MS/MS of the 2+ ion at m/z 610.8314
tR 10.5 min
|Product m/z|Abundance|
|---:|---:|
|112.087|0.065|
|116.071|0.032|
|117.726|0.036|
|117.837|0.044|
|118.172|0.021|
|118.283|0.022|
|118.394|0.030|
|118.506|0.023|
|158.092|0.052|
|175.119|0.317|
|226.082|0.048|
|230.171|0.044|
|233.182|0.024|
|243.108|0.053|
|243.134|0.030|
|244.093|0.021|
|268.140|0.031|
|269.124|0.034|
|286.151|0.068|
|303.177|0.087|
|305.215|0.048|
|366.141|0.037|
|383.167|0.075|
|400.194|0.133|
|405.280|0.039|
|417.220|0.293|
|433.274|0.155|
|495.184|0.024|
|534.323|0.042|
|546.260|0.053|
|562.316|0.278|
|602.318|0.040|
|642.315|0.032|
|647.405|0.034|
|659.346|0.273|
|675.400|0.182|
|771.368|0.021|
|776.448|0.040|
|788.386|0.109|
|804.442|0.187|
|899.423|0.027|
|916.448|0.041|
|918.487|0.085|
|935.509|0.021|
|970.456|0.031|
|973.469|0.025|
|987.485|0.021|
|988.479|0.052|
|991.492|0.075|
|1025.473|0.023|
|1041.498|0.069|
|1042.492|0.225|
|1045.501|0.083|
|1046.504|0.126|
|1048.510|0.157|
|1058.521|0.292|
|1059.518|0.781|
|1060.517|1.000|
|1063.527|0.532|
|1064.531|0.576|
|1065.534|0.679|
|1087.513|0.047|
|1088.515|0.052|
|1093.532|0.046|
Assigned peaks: 112.087 = R-NH3 immonium, 158.092 = y1-NH3, 175.119 = y1, 286.151 = y2-NH3, 303.177 = y2, 305.215 = cleaved tag, 400.194 = y3-NH3, 405.280 = a1, 417.220 = y3, 433.274 = b1, 534.323 = a2, 546.260 = y4, 562.316 = b2, 602.318 = p-NH3++, 642.315 = y5-NH3, 647.405 = a3, 659.346 = y5, 675.400 = b3, 771.368 = y6-NH3, 776.448 = a4, 788.386 = y6, 804.442 = b4, 918.487 = b5
Putative IDs:
1. (tmtpro)-QELENQR (0.99)
Chemical formula: C44[13C]7H86N14[15N]2O18 | Mass error: +0.1 ppm | Matched intensity: 32% | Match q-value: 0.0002 | Protein: Switch-associated protein 70 (SWAP70, Q9UH65) | Observed mass: 1219.648 Da

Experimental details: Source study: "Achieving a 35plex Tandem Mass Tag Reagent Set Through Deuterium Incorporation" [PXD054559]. The sample was obtained from Homo sapiens. Conditions of this sample: material: cells. For digestion, trypsin was used. Tandem mass spectra were obtained by HCD.